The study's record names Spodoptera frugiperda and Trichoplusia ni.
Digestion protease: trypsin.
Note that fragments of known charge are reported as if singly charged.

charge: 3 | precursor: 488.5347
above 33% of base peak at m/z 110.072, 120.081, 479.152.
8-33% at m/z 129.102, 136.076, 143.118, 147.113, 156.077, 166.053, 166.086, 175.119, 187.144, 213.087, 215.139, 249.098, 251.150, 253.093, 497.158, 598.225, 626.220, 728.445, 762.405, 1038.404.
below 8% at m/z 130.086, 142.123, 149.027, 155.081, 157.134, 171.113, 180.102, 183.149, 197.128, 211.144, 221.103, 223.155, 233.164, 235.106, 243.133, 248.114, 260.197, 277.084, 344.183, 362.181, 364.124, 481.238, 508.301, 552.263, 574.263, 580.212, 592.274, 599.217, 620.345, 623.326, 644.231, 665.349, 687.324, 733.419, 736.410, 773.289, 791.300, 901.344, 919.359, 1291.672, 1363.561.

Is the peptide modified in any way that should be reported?
Yes, it carries oxidation on M11.

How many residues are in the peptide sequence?
11 residues in total.

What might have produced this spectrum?
EDHDFFQHLEM[Oxidation]
Certainty: 99%

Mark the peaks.
110.072,H immonium
120.081,F immonium
166.053,y1
215.139,int. LE-CO
223.155,int. HL-CO
243.133,int. LE
251.150,int. HL
253.093,int. DH
277.084,y2-H2O
344.183,y3-CH4SO
364.124,b3-H2O
479.152,b4-H2O
481.238,y4-CH4SO
497.158,b4
626.220,b5-H2O
644.231,b5
773.289,b6-H2O
791.300,b6
901.344,b7-H2O
919.359,b7
1038.404,b8-H2O

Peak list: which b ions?
b4, b5, b6 and b7.

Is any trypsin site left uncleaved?
None.

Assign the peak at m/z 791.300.
m/z: 791.300 | Ion: b6 | Description: the first 6 residues (EDHDFF), charge 1+